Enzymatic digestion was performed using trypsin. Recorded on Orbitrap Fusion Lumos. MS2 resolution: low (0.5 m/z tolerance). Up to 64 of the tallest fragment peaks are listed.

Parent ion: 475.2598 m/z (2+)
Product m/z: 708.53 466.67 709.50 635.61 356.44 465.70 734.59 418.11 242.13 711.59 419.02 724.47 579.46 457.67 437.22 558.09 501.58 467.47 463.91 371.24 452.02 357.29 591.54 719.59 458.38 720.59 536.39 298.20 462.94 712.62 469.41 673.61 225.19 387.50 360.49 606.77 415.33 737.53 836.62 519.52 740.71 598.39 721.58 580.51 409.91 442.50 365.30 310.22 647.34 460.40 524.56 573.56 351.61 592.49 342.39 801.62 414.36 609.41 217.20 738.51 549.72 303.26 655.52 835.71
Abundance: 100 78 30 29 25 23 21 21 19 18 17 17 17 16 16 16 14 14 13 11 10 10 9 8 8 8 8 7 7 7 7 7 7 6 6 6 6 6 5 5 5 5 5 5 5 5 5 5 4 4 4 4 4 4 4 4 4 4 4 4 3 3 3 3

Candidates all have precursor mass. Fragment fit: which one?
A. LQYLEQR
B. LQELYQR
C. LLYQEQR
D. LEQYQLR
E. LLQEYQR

Choose B, LQELYQR.

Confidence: probable
Fragment assignments: [(225.19, "b2-NH3"), (242.13, "b2"), (303.26, "y2"), (371.24, "b3"), (466.67, "precursor-H2O(2+)"), (579.46, "y4"), (580.51, "y4 M+1"), (647.34, "b5"), (708.53, "y5"), (709.50, "y5 M+1"), (836.62, "y6")]